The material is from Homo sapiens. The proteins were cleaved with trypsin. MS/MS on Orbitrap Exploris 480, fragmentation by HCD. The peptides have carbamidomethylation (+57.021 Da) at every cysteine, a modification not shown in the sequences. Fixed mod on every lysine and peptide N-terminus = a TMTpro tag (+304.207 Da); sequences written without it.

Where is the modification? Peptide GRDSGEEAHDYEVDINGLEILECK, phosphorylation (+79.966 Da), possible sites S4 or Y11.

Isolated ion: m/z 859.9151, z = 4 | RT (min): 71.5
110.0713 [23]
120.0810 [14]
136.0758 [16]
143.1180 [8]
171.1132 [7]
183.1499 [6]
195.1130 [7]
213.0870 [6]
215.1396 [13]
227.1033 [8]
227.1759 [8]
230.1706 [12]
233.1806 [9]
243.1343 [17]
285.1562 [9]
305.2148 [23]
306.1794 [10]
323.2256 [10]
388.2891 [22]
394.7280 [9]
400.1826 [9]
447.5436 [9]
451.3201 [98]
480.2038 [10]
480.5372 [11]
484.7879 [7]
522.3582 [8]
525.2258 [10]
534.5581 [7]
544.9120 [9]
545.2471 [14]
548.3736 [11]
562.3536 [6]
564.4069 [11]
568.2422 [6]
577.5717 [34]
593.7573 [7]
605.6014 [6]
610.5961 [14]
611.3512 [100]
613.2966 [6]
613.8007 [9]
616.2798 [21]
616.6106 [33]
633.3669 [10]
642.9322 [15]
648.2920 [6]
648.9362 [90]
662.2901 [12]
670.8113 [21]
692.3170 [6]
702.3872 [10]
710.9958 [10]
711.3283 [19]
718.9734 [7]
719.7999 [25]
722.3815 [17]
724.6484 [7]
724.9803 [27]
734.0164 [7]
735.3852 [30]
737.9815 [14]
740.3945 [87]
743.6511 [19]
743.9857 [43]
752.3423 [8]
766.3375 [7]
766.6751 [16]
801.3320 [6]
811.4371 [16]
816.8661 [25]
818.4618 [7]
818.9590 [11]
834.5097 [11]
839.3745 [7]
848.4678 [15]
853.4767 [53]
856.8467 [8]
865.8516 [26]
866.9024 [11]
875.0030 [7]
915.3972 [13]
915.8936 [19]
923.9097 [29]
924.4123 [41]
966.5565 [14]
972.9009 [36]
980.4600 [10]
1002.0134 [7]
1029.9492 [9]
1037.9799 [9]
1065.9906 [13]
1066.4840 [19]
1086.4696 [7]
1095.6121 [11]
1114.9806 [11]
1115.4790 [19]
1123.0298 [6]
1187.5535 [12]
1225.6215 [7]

Take b9++ at 662.2901, b10++ at 719.7999 and b7 at 1115.4790: this evidence fits S4 and not Y11. The modification is assigned to S4: GRDS[+79.9663]GEEAHDYEVDINGLEILECK.

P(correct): 0.99
Peaks accounted for:
- 451.32: y1
- 611.35: y2
- 306.18: y2++
- 740.39: y3
- 853.48: y4
- 966.56: y5
- 1095.61: y6
- 633.37: b3
- 1115.48: b7
- 593.76: b8++
- 662.29: b9++
- 719.80: b10++
- 480.20: b10+++
- 801.33: b11++
- 534.56: b11+++
- 865.85: b12++
- 577.57: b12+++
- 915.40: b13++
- 610.60: b13+++
- 972.90: b14++
- 648.94: b14+++
- 1086.47: b16++
- 724.65: b16+++
- 1114.98: b17++
- 743.65: b17+++
- 722.38: y3-H2O
- 702.39: b4-H3PO4
- 839.37: b5-H2O
- 613.30: b9-H3PO4++
- 670.81: b10-H3PO4++
- 752.34: b11-H3PO4++
- 816.87: b12-H3PO4++
- 856.85: b12-H2O++
- 923.91: b14-H3PO4++
- 980.46: b15-H3PO4++
- 1065.99: b17-H3PO4++
- 143.12: internal GL-CO
- 171.11: internal GL
- 215.14: internal LE-CO
- 227.18: internal IL
- 243.13: internal LE
- 285.16: internal ING
- 400.18: internal DING
- 110.07: immonium H
- 136.08: immonium Y
- 305.21: tag ion
- 480.54: b10+++ iso1
- 613.80: b9-H3PO4++ iso1
- 743.99: b17+++ iso1
- 915.89: b13++ iso1
- 924.41: b14-H3PO4++ iso1
- 1066.48: b17-H3PO4++ iso1